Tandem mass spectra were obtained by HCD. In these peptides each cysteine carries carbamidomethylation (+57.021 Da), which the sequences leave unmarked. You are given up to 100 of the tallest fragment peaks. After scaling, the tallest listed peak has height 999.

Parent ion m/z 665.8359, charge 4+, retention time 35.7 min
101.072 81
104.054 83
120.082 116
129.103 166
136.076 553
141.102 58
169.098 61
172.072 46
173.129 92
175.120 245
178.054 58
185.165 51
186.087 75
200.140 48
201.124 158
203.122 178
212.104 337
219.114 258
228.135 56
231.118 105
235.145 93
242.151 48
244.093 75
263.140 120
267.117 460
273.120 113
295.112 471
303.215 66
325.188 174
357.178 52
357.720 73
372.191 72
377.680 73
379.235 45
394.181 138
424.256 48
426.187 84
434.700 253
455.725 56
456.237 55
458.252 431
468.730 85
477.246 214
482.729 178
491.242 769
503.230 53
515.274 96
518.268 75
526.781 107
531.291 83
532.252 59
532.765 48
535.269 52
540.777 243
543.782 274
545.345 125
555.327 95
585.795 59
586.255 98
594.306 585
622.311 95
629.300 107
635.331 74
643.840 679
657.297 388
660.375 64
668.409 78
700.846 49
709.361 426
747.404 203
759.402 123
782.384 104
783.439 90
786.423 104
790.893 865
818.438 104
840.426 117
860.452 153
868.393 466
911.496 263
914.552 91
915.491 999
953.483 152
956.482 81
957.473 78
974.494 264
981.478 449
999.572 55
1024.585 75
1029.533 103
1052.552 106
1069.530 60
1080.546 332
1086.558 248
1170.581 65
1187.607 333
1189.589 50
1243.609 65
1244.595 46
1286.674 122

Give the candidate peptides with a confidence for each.
- GDREQAPNLVYMVTGNPASDEIKR	confident, 99%

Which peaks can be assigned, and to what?
101.072  immonium Q
104.054  immonium M
136.076  immonium Y
141.102  int AP-CO
169.098  int AP
172.072  int GN
173.129  int VT-CO
175.120  y1
200.140  y3-NH3(2+)
201.124  int VT
203.122  int MV-CO
212.104  int PN
228.135  int NL
231.118  int MV
235.145  int VY-CO
263.140  int VY
267.117  int YM-CO
273.120  int TGN
295.112  int YM
303.215  y2
325.188  int PNL
372.191  int VTGN
377.680  b7(2+)
394.181  int VYM
424.256  int PNLV
426.187  b8-NH3(2+)
434.700  b8(2+)
458.252  y8(2+)
482.729  b9-NH3(2+)
491.242  b9(2+)
515.274  y9(2+)
535.269  y10-NH3(2+)
540.777  b10(2+)
543.782  y10(2+)
545.345  y4
585.795  y11-NH3(2+)
586.255  b5
594.306  y11(2+)
622.311  b11(2+)
629.300  a6
635.331  y12-NH3(2+)
643.840  y12(2+)
657.297  b6
660.375  y5
700.846  y13-NH3(2+)
709.361  y13(2+)
747.404  y6
782.384  y14-NH3(2+)
790.893  y14(2+)
818.438  y7
840.426  y15(2+)
868.393  b8
915.491  y8
953.483  a9
957.473  b18(2+)
981.478  b9
1029.533  y9
1052.552  a10
1069.530  y10-NH3
1080.546  b10
1086.558  y10
1170.581  y11-NH3
1187.607  y11
1243.609  b11
1286.674  y12

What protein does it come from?
von Willebrand factor (VWF, P04275), residues 1595 to 1618.

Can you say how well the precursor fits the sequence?
With a calculated m/z of 665.8329, the error comes to +4.5 ppm.